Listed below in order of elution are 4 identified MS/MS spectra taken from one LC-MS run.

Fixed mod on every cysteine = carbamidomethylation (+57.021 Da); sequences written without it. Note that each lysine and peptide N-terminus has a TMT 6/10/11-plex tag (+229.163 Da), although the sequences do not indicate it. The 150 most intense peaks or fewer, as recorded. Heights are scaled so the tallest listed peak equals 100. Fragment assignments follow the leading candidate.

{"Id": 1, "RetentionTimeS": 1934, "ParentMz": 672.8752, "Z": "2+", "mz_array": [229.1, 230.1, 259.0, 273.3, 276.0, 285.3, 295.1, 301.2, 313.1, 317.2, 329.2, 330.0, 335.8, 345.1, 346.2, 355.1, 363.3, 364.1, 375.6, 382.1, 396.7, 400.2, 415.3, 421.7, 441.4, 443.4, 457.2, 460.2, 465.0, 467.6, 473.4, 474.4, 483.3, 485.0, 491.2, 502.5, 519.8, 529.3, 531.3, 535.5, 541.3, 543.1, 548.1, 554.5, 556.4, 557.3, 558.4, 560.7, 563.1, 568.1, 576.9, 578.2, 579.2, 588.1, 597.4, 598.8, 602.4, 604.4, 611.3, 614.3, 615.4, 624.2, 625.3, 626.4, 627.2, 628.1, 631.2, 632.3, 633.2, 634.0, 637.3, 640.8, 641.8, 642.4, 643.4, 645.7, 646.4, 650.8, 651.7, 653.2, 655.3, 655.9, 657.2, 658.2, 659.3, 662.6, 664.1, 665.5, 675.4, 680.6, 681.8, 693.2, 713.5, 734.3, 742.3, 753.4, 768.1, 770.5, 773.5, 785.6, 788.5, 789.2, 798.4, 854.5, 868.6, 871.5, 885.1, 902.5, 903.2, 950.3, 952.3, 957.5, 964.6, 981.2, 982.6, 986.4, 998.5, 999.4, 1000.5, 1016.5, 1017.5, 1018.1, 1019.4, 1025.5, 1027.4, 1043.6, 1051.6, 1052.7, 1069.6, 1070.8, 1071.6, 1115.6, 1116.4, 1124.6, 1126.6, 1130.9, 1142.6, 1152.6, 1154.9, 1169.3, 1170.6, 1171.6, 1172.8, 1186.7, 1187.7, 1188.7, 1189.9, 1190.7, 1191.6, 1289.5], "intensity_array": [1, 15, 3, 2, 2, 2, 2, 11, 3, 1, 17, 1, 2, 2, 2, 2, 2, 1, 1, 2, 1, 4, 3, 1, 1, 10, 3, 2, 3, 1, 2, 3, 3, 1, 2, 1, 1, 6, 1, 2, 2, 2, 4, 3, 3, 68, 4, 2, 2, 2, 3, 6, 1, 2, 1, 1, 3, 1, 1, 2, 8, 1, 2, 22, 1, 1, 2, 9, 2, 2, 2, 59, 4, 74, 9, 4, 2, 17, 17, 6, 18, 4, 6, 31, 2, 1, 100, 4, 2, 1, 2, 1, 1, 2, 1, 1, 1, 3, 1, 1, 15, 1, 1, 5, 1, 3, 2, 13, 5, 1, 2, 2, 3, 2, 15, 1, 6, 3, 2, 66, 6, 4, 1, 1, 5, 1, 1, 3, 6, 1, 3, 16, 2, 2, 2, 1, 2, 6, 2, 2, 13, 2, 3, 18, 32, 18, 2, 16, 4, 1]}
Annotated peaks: a1 301.2, b1 329.2, y3-NH3 346.2, a2 415.3, b2 443.4, y4 491.2, a3 529.3, b3 557.3, b3 iso1 558.4, y5 578.2, y5 iso1 579.2, a4 642.4, precursor-H2O²⁺ 664.1, y7-H2O 770.5, y7 788.5, b6 854.5, y8 902.5, b7-H2O 964.6, b7 982.6, y9-H2O 998.5, y9 1016.5, y9 iso1 1017.5, b8 1069.6, b8 iso1 1070.8, a9 1142.6, b9-H2O 1152.6, b9 1170.6, b9 iso1 1171.6
Match: VNNIPSQSTR (almost certain)
Observed mass: 1343.736 Da

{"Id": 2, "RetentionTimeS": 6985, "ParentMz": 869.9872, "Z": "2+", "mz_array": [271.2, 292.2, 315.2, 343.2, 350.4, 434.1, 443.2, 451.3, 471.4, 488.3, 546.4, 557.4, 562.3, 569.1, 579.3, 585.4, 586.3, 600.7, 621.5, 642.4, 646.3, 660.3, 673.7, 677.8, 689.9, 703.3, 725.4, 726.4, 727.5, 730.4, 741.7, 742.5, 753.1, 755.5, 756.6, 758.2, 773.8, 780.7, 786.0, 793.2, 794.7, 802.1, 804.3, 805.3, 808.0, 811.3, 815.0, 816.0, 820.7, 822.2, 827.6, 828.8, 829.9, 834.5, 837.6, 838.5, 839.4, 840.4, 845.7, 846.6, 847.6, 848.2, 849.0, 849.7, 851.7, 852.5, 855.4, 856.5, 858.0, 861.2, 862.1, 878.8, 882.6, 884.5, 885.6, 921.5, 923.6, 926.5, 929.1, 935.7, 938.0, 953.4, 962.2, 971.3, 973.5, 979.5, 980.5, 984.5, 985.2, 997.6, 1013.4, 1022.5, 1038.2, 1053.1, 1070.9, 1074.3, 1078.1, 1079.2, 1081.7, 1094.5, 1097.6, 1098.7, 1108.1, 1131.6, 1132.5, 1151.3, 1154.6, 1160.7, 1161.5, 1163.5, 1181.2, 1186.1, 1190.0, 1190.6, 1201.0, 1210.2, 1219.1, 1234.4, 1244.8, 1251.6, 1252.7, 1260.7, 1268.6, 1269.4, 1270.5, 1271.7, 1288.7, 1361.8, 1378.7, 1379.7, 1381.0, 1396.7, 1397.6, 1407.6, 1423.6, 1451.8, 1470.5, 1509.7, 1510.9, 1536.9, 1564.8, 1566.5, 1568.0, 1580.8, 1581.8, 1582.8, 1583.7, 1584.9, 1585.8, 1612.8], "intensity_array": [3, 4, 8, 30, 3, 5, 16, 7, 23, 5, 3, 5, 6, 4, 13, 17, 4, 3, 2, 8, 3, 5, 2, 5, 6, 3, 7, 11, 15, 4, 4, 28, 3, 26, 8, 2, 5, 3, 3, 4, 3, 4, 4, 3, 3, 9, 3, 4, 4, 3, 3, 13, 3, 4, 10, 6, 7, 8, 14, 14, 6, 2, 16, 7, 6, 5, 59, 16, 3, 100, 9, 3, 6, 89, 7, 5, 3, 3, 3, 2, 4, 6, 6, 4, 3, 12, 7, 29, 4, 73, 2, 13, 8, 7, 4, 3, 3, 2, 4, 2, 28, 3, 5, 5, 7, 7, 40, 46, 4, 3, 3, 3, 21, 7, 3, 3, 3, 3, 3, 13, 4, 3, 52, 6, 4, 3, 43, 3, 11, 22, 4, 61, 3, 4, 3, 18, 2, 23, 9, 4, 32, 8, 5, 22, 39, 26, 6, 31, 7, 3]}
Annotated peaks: y2-NH3 271.2, a1 315.2, b1 343.2, y3 451.3, b2 471.4, a3 557.4, y4-NH3 562.3, y4 579.3, b3 585.4, b3 iso1 586.3, b4 642.4, a5 727.5, y5 742.5, b5 755.5, b5 iso1 756.6, y6 855.4, y6 iso1 856.5, precursor-H2O²⁺ 861.2, b6 884.5, b6 iso1 885.6, b7-H2O 979.5, y7 984.5, b7 997.6, y8 1097.6, y8 iso1 1098.7, y9 1154.6, b8 1160.7, b8 iso1 1161.5, y10-NH3 1251.6, y10-NH3 iso1 1252.7, y10 1268.6, b9 1288.7, y11-H2O 1378.7, y11-NH3 1379.7, y11 1396.7, y11 iso1 1397.6, b10 1451.8, a11 1536.9, b11 1564.8
Match: LQNGLEIYQYLR (almost certain)
Observed mass: 1737.960 Da

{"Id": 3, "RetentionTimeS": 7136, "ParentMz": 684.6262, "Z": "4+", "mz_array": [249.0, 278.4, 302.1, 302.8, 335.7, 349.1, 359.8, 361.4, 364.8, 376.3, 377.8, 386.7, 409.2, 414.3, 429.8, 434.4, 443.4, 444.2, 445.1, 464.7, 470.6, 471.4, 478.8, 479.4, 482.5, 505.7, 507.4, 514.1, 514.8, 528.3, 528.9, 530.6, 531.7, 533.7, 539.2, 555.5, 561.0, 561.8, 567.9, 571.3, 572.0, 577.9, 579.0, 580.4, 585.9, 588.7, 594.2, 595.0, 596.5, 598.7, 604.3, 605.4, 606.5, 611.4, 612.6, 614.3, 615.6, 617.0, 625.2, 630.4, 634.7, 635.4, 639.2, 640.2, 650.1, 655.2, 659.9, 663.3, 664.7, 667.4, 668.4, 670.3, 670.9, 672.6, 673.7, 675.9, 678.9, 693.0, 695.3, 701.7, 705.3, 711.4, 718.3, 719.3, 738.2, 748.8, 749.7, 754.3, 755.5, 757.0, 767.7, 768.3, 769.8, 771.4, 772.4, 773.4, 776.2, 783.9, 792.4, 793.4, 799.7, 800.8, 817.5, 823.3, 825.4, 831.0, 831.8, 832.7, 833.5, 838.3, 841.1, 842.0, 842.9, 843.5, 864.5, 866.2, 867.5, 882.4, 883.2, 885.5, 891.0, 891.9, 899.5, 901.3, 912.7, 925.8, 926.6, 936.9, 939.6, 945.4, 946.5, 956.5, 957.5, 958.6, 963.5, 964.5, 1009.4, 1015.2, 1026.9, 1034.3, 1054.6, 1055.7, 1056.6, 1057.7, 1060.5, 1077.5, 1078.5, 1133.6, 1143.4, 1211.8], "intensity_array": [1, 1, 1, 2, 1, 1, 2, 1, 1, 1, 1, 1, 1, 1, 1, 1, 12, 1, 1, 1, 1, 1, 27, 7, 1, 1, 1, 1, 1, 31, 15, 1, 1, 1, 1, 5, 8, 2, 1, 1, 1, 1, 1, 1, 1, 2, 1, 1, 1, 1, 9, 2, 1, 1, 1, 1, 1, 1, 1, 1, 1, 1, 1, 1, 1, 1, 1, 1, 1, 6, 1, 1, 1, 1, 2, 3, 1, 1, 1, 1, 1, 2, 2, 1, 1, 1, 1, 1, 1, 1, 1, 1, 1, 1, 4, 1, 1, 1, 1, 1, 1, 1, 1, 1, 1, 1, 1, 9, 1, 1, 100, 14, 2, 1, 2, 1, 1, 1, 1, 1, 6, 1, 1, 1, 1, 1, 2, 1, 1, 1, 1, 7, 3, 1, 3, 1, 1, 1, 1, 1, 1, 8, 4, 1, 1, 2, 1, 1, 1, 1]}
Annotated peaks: y3²⁺ 302.8, y4²⁺ 359.8, b7²⁺ 443.4, b8²⁺ 478.8, b9²⁺ 528.3, y8²⁺ 528.9, y3 604.3, y3 iso1 605.4, y10²⁺ 667.4, y4 718.3, y4 iso1 719.3, b6 772.4, b6 iso1 773.4, y13²⁺ 841.1, b8 956.5, b8 iso1 957.5, b9 1055.7
Match: ALAETGIAVPSYYNPAAVNPMK (highly likely)
Observed mass: 2734.476 Da

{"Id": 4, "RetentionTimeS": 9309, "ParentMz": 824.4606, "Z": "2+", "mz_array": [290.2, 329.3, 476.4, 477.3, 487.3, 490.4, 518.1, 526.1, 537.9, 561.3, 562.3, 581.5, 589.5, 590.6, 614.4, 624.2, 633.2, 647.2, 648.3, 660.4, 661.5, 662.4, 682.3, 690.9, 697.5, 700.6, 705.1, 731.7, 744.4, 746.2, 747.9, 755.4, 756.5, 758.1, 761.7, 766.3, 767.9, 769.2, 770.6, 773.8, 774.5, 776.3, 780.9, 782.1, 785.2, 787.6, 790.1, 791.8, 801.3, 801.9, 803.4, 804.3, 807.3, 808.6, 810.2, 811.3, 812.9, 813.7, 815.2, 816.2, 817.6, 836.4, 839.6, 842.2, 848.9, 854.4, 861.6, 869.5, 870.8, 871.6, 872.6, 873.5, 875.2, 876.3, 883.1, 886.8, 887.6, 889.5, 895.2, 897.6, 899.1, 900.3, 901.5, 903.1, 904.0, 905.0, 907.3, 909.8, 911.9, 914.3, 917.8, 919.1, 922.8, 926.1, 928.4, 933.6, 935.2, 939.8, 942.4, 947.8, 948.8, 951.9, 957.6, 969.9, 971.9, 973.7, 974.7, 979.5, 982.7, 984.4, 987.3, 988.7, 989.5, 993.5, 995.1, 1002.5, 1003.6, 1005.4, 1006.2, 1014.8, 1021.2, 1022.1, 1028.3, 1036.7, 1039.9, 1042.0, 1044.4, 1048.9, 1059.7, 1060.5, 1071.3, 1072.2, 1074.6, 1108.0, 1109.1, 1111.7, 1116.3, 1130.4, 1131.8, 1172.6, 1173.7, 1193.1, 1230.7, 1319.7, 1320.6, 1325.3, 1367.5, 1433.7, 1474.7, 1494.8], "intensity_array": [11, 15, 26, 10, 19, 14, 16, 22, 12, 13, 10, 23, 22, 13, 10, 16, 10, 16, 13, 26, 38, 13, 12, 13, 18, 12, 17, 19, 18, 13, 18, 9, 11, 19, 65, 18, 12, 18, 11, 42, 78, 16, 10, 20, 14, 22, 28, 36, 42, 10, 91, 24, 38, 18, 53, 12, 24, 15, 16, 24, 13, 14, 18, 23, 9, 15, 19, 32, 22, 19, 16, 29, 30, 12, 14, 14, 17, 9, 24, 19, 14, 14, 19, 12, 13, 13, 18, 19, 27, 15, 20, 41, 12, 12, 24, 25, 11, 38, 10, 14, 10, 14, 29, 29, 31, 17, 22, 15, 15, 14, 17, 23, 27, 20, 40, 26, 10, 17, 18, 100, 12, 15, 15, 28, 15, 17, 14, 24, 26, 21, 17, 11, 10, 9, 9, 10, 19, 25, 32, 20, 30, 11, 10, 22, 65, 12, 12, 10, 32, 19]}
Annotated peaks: y2 290.2, b1 329.3, b2 476.4, b2 iso1 477.3, y4 518.1, a3 561.3, b3 589.5, y5 647.2, b4 660.4, y6 776.3, y7 875.2, y7 iso1 876.3, y8 988.7, y9 1059.7, y9 iso1 1060.5, y10 1172.6, y11 1319.7
Match: VFLALVEEVEDR (highly likely)
Observed mass: 1646.907 Da

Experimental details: The sample under study is from Homo sapiens. Digested with trypsin. Acquisition details: instrument Orbitrap Fusion Lumos, fragmentation CID. Fragment m/z values are accurate only to about 0.5.